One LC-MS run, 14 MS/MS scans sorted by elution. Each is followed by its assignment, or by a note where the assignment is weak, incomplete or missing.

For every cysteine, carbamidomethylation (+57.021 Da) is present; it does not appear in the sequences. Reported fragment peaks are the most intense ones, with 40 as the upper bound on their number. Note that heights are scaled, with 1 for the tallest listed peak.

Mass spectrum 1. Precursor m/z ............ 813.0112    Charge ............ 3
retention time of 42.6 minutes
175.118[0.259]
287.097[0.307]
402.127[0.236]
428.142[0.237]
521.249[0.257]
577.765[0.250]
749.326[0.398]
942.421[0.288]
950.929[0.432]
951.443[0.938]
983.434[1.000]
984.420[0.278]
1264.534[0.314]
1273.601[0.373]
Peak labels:
- y1, 175.118
- b3, 287.097
- b4, 402.127
- y5, 521.249
- y14(2+), 749.326
Sequence: DGNDAPNAGQCPVM(ox)HGHAAGTGMR [low]

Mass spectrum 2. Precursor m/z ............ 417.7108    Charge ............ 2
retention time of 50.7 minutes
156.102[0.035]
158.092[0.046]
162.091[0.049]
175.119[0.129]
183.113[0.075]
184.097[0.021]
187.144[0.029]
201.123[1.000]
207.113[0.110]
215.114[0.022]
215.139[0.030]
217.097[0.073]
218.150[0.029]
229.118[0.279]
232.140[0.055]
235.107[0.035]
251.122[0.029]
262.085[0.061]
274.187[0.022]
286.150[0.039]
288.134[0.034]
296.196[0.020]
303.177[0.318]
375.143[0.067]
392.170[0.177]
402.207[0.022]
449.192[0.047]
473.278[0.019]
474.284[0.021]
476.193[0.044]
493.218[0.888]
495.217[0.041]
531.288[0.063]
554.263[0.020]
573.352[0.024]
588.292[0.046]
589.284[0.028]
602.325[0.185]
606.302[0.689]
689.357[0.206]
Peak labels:
- y1-NH3, 158.092
- y1, 175.119
- int. IT-CO, 187.144
- a2, 201.123
- y2-NH3, 215.114
- int. IT, 215.139
- b2, 229.118
- y2, 232.140
- int. TC, 262.085
- y3-NH3, 375.143
- y3, 392.170
- y4-NH3, 476.193
- y4, 493.218
- y5-H2O, 588.292
- y5, 606.302
Sequence: DLITCGR [high]
Calculated monoisotopic mass: 833.4065 Da | Mass error: +0.6 ppm | Intensity explained: 69% | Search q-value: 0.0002

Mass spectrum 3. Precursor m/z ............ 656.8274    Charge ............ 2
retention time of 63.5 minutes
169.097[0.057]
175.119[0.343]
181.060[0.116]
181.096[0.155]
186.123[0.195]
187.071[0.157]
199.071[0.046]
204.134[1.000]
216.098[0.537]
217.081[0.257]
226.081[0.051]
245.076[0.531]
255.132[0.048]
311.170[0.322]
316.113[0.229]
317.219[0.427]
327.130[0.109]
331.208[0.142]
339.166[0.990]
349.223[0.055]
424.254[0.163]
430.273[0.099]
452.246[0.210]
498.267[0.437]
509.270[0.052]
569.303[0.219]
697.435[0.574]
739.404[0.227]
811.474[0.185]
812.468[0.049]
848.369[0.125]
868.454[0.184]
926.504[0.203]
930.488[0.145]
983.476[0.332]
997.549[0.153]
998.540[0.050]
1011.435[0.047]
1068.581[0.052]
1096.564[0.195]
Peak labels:
- y1, 175.119
- a2, 217.081
- b2, 245.076
- b3, 316.113
- int. DNP, 327.130
- y7(2+), 349.223
- y4, 430.273
- y7, 697.435
- y8, 811.474
- y9, 926.504
- y10, 997.549
- y11, 1068.581
Sequence: DEAADNPAVLAAR [high]
Calculated monoisotopic mass: 1311.6419 Da | Mass error: -1.3 ppm | Intensity explained: 29% | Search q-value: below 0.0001
Apparently also in the isolation window: SQIDEGLAPPER (2+), giving b2 216.098, y4 498.267, y5 569.303, y7 739.404, y8 868.454, y9 983.476, y10 1096.564

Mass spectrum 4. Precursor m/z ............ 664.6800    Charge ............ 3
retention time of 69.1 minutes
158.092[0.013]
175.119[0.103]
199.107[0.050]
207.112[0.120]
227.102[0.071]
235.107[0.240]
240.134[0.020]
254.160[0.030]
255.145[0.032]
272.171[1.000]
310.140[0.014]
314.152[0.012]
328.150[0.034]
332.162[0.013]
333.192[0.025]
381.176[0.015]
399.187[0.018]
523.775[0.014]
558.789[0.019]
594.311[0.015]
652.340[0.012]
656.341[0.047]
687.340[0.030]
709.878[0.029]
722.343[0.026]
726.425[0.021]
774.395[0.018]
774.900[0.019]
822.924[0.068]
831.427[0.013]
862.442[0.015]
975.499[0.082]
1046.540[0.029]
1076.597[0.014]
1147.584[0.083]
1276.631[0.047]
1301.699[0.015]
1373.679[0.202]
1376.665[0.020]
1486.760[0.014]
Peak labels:
- y1-NH3, 158.092
- y1, 175.119
- int. PE-CO, 199.107
- a2, 207.112
- int. PE, 227.102
- b2, 235.107
- y2-H2O, 254.160
- y2-NH3, 255.145
- y2, 272.171
- int. PET-H2O, 310.140
- int. PET, 328.150
- int. PETA, 399.187
- int. PETAPR, 652.340
- y14(2+), 709.878
- y15(2+), 774.395
- y15(2+) isotope, 774.900
- y16(2+), 822.924
- y10-H2O, 975.499
Sequence: YALPETAPRPPAQAAADPR [fairly high]
Calculated monoisotopic mass: 1991.0225 Da | Mass error: -2.2 ppm | Intensity explained: 73% | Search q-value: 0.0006

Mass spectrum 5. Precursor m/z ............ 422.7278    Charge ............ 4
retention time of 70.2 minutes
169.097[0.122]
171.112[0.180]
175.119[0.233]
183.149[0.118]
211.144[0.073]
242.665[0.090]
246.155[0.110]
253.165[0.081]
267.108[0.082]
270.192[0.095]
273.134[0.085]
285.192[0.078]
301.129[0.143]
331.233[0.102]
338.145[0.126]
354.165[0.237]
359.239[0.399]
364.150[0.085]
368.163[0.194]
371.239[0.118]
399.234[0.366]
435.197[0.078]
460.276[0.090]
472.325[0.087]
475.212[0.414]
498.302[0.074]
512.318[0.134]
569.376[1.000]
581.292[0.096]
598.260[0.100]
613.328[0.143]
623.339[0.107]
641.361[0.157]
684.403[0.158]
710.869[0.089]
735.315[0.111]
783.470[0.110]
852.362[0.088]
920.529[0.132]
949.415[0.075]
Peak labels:
- y1, 175.119
- y4(2+), 242.665
- y3, 371.239
Sequence: AMLMRACDVRLPVR [fairly high]
Calculated monoisotopic mass: 1686.8844 Da | Mass error: -1.4 ppm | Intensity explained: 7% | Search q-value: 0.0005
Apparently also in the isolation window: LRELEYEALK (3+), giving b2 270.192, y3 331.233, b3 399.234, y4 460.276, b4 512.318, y5 623.339, b5 641.361

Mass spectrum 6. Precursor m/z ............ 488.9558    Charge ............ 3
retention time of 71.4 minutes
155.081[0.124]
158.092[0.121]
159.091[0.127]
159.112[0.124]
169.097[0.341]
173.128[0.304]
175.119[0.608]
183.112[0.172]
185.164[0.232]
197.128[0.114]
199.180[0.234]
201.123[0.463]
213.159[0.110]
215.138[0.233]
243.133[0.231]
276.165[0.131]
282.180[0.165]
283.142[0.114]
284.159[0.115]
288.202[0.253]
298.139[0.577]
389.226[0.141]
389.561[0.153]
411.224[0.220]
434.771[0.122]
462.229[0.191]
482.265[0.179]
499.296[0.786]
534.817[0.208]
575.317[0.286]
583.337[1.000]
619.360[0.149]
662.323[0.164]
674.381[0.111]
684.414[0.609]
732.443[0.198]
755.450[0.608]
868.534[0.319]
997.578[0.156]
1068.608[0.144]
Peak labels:
- y1-NH3, 158.092
- int. PA, 169.097
- a2, 173.128
- y1, 175.119
- b2-H2O, 183.112
- int. VP, 197.128
- b2, 201.123
- int. EL-CO, 215.138
- int. EL, 243.133
- b3-H2O, 282.180
- int. SVP, 284.159
- int. PAE, 298.139
- y11(3+), 389.226
- y11(3+) isotope, 389.561
- int. PAEL, 411.224
- y8(2+), 434.771
- y4, 499.296
- y11(2+), 583.337
- y6, 684.414
- y7, 755.450
- y8, 868.534
- y9, 997.578
- y10, 1068.608
Sequence: LSVPAELAGKPVQR [high]
Calculated monoisotopic mass: 1463.8460 Da | Mass error: -0.3 ppm | Intensity explained: 72% | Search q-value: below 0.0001

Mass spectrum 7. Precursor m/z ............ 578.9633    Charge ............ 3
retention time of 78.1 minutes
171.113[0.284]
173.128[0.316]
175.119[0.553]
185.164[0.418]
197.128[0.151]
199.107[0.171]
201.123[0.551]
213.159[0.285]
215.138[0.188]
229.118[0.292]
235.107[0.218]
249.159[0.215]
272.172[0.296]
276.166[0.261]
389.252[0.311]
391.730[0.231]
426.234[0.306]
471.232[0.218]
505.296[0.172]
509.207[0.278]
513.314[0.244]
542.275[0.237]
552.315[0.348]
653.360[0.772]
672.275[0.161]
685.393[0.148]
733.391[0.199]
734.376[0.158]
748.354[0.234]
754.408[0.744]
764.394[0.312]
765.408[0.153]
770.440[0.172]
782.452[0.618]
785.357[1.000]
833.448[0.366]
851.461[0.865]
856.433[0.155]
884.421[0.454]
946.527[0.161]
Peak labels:
- int. PT-CO, 171.113
- y1, 175.119
- int. VP, 197.128
- int. PT, 199.107
- int. LT, 215.138
- a2, 249.159
- y2, 276.166
- y3, 389.252
- y7(2+), 426.234
- b4, 471.232
- b5, 542.275
- y4, 552.315
- y5, 653.360
- y6, 754.408
- b8, 785.357
- y7-H2O, 833.448
- y7, 851.461
- a9, 856.433
- b9, 884.421
Sequence: LYGHAGADVPTTYLTR [high]
Calculated monoisotopic mass: 1733.8737 Da | Mass error: -3.2 ppm | Intensity explained: 57% | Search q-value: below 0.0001

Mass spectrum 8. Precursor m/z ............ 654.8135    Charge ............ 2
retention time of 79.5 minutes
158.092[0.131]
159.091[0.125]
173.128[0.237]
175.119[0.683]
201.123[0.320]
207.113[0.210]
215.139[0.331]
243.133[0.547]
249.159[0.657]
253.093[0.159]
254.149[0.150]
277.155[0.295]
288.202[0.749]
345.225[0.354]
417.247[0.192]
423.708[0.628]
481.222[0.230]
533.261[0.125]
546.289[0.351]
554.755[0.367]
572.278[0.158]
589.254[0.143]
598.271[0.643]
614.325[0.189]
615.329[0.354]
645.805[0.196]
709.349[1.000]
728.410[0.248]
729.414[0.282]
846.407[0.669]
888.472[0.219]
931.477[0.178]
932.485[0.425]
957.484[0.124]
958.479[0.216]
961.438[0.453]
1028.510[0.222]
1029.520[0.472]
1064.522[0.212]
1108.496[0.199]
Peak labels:
- y1-NH3, 158.092
- a2, 173.128
- y1, 175.119
- b2, 201.123
- int. EL-CO, 215.139
- int. EL, 243.133
- int. DH, 253.093
- y2, 288.202
- y3, 417.247
- y6(2+), 423.708
- y7(2+), 481.222
- y4, 546.289
- y8(2+), 554.755
- y9(2+), 598.271
- precursor-H2O(2+), 645.805
- y5, 709.349
- y6, 846.407
- y7, 961.438
- y8, 1108.496
Sequence: LSFDHYEELR [high]
Calculated monoisotopic mass: 1307.6146 Da | Mass error: -1.7 ppm | Intensity explained: 60% | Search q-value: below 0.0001

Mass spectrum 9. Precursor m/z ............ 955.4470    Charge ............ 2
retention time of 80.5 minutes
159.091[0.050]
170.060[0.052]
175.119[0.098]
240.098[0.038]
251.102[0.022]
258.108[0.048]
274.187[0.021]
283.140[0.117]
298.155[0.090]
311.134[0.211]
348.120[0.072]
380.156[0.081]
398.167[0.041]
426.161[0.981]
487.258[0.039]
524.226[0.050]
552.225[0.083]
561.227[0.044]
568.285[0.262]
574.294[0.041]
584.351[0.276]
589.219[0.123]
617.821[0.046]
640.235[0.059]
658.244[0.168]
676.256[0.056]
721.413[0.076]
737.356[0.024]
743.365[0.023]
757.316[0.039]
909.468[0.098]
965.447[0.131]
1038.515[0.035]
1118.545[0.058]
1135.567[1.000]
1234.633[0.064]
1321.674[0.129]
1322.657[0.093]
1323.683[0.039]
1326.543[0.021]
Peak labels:
- y1, 175.119
- b3, 240.098
- int. YS, 251.102
- int. AAD, 258.108
- y2, 274.187
- a4, 283.140
- b4, 311.134
- a5, 398.167
- b5, 426.161
- int. PEGMH, 552.225
- a6, 561.227
- y10(2+), 568.285
- y5, 584.351
- b6, 589.219
- y11(2+), 617.821
- b7-H2O, 658.244
- b7, 676.256
- y6, 721.413
- b8-H2O, 757.316
- y8, 909.468
- y9, 1038.515
- y10-NH3, 1118.545
- y10, 1135.567
- y11, 1234.633
- y12, 1321.674
- b13, 1326.543
Sequence: (pyro)-QGAADYSVPEGMHPNVVR [high]
Calculated monoisotopic mass: 1908.8788 Da | Mass error: +0.3 ppm | Intensity explained: 83% | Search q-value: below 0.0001

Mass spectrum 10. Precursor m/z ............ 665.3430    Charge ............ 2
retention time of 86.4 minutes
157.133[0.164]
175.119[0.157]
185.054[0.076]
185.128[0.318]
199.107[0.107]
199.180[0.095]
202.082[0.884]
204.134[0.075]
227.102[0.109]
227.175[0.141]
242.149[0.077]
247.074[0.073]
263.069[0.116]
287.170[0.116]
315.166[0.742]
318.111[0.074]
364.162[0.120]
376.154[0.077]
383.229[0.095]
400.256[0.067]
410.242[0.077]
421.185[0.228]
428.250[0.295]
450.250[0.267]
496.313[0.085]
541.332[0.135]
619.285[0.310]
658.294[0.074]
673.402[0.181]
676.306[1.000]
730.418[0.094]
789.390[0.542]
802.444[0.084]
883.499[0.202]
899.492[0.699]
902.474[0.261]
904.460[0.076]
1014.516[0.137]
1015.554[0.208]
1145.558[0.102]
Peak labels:
- a2, 157.133
- y1, 175.119
- b2, 185.128
- int. AMD, 318.111
- y8(2+), 450.250
- y6, 673.402
- y7, 802.444
- y8, 899.492
- y9, 1014.516
- y10, 1145.558
Sequence: IAMDPEGIQLSR [high]
Calculated monoisotopic mass: 1328.6758 Da | Mass error: -3.3 ppm | Intensity explained: 25% | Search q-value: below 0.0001
Apparently also in the isolation window: SNILLIGPTGCGK (2+), giving b2 202.082, y2 204.134, b3 315.166, y3 364.162, y4 421.185, b4 428.250, b5 541.332, y6 619.285, y7 676.306, y8 789.390, y9 902.474, y10 1015.554

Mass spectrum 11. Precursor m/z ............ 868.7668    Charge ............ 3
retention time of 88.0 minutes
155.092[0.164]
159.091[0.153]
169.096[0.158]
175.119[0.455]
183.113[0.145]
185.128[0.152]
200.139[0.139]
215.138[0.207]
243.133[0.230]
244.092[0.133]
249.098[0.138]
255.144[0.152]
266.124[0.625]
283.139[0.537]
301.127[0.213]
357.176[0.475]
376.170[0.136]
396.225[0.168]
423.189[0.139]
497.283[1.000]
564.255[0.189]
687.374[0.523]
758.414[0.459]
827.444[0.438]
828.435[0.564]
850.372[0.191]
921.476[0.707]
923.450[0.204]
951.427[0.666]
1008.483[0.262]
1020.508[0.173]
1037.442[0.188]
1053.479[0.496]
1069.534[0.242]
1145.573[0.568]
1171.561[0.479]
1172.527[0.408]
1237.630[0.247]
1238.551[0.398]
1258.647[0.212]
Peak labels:
- y1, 175.119
- b2-NH3, 249.098
- b2, 266.124
- int. PGQ, 283.139
- b3-H2O, 376.170
- int. PGQL, 396.225
- y6, 687.374
- y7, 758.414
- y15(2+), 827.444
- y8, 921.476
- b9, 951.427
- y10, 1145.573
- y11, 1258.647
Sequence: HQQGDNISAPGQLLSHYAPQSTVR [fairly high]
Calculated monoisotopic mass: 2603.2841 Da | Mass error: -2.1 ppm | Intensity explained: 43% | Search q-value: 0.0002

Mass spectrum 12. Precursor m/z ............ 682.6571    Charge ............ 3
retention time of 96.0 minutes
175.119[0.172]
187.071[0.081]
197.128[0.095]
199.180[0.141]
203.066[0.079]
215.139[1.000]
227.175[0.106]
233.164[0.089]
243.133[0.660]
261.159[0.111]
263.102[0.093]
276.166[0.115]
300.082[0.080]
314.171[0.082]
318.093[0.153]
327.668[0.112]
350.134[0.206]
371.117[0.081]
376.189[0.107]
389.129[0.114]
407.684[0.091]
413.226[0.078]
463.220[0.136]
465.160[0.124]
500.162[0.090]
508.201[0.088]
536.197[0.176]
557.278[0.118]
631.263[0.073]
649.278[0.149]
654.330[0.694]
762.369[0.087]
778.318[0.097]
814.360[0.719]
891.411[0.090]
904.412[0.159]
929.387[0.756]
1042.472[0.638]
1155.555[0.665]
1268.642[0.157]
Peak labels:
- y1, 175.119
- int. AD, 187.071
- int. IL-CO, 199.180
- int. DS, 203.066
- a2, 215.139
- int. IL, 227.175
- int. FI-CO, 233.164
- b2, 243.133
- int. FI, 261.159
- int. DF, 263.102
- y2, 276.166
- int. DSD-H2O, 300.082
- b3, 314.171
- int. DSD, 318.093
- y6(2+), 327.668
- int. SDF, 350.134
- int. DFI, 376.189
- int. ADSD, 389.129
- y7(2+), 407.684
- y3, 413.226
- int. SDFI, 463.220
- int. DSDF, 465.160
- y5, 557.278
- y6, 654.330
- b7, 778.318
- y7, 814.360
- b8, 891.411
- y8, 929.387
- y9, 1042.472
- y10, 1155.555
- y11, 1268.642
Sequence: LEADSDFILIDCPGSHTR [high]
Calculated monoisotopic mass: 2044.9524 Da | Mass error: -1.4 ppm | Intensity explained: 89% | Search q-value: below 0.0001

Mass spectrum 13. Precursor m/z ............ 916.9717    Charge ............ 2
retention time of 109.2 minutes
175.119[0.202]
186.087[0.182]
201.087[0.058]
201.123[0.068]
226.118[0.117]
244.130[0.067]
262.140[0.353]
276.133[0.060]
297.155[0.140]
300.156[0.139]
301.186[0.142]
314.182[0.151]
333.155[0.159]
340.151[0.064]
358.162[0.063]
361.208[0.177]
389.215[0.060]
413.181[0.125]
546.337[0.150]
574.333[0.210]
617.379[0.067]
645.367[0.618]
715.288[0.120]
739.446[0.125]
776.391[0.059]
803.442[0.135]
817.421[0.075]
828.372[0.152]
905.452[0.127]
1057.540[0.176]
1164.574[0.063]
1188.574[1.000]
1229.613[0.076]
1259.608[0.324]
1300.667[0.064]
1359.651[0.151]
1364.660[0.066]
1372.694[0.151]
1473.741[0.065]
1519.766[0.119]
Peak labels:
- int. GQ, 186.087
- y2-H2O, 244.130
- y2, 262.140
- int. QF, 276.133
- b3-NH3, 297.155
- b3, 314.182
- int. GQF, 333.155
- y3, 361.208
- int. QFL, 389.215
- int. PWE, 413.181
- a5, 546.337
- b5, 574.333
- a6, 617.379
- b6, 645.367
- int. PWEMGN, 715.288
- y7, 776.391
- b9, 1057.540
- b10, 1188.574
- y11, 1259.608
- b12, 1359.651
- y12, 1372.694
- y13, 1519.766
Sequence: KGQFLAPWEMGNIVDK [high]
Calculated monoisotopic mass: 1831.9291 Da | Mass error: -0.1 ppm | Intensity explained: 72% | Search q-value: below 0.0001

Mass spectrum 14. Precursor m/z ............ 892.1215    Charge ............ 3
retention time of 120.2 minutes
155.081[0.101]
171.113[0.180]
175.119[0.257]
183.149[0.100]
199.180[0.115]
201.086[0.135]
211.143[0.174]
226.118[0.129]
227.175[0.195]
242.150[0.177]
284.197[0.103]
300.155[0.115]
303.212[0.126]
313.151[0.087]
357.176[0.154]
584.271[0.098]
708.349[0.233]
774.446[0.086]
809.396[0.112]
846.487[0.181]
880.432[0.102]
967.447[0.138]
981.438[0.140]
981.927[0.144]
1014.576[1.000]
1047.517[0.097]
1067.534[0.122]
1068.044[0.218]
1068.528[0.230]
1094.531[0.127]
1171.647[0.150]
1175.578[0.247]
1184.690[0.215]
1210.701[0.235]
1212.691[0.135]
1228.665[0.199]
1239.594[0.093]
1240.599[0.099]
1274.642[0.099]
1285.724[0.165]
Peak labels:
- b2, 171.113
- y1, 175.119
- b3, 284.197
- y2, 303.212
- y9, 1047.517
- y20(2+), 1067.534
- y20(2+) isotope, 1068.044
- y21-NH3(2+), 1094.531
- y11, 1175.578
- y12, 1274.642
Sequence: IGLADAPQSGVDYLVGAGCILGEDKR [fairly high]
Calculated monoisotopic mass: 2673.3432 Da | Mass error: -0.2 ppm | Intensity explained: 23% | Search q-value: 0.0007

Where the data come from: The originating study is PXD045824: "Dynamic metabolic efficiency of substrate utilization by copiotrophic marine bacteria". Organisms in this study: Alteromonas macleodii and Ruegeria pomeroyi DSS-3. The sample: strain: DSS-3; material: cells; medium: acetate. The digestion used trypsin. Spectrometer: Orbitrap Fusion.